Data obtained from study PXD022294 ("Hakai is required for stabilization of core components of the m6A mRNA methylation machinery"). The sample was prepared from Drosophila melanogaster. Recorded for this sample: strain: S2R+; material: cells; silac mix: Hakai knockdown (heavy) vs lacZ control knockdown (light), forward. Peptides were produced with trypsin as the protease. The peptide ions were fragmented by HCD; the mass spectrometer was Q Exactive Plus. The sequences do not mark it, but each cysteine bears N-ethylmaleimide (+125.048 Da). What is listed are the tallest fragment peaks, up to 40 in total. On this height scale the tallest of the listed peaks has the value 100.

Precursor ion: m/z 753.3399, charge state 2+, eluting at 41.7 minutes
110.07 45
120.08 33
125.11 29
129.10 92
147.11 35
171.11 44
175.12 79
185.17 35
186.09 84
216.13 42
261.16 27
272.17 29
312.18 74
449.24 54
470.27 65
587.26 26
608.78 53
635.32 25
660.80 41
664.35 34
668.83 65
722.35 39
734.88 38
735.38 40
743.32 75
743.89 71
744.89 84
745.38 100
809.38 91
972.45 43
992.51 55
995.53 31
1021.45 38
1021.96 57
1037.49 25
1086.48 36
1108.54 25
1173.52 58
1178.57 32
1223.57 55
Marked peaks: 809.38 [y6], 186.09 [b2], 175.12 [y1], 312.18 [y2], 1173.52 [y9], 449.24 [y3], 110.07 [imm. H], 972.45 [y7], 660.80 [y10++], 722.35 [y5], 1086.48 [y8], 120.08 [imm. F], 587.26 [y9++], 635.32 [y4]
Assignment: ANFSNYSSWHHR
Assignment confidence: 0.99
Modified residues: none
Chemical formula: C67H88N22O19
Monoisotopic mass: 1504.6596 Da
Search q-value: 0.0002
Taxon: Drosophila melanogaster
Neutral mass: 1504.665 Da